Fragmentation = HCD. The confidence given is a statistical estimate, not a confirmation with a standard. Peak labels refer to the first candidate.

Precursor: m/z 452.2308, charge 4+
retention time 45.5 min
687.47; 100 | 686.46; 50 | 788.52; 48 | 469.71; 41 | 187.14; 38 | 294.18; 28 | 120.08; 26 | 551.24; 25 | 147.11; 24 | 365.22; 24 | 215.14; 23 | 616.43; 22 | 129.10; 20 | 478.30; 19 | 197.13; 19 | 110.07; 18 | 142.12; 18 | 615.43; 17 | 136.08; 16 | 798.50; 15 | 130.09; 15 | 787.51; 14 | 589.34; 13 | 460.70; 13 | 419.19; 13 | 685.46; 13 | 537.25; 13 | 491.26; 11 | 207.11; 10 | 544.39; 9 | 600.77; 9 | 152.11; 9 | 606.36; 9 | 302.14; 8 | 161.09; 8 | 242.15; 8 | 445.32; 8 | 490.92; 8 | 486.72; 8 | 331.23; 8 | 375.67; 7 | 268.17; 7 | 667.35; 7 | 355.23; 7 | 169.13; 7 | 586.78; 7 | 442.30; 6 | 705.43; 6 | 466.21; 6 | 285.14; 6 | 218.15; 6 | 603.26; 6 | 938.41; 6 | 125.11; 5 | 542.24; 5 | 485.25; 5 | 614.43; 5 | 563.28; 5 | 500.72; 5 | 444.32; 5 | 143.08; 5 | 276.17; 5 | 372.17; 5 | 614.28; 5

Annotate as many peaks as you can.
147.11 y1
294.18 y2
365.22 y3
478.30 y4
606.36 y5
705.43 y6
667.35 y12^2
490.92 y13^3
938.41 b9
469.71 b9^2
551.24 b10^2
600.77 b11^2
129.10 y1-H2O
130.09 y1-NH3
276.17 y2-H2O
589.34 y5-NH3
460.70 b9-H2O^2
542.24 b10-H2O^2
161.09 a2
372.17 int SFH
110.07 imm H
120.08 imm F
136.08 imm Y
491.26 y13^3 M+1

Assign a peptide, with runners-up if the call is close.
TSFHGVGHDYVQLAFK
Match confidence: very high
Alternative assignments: -

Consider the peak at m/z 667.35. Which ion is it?
m/z: 667.35 | Ion: y12^2 | Description: the last 12 residues (GVGHDYVQLAFK), charge 2+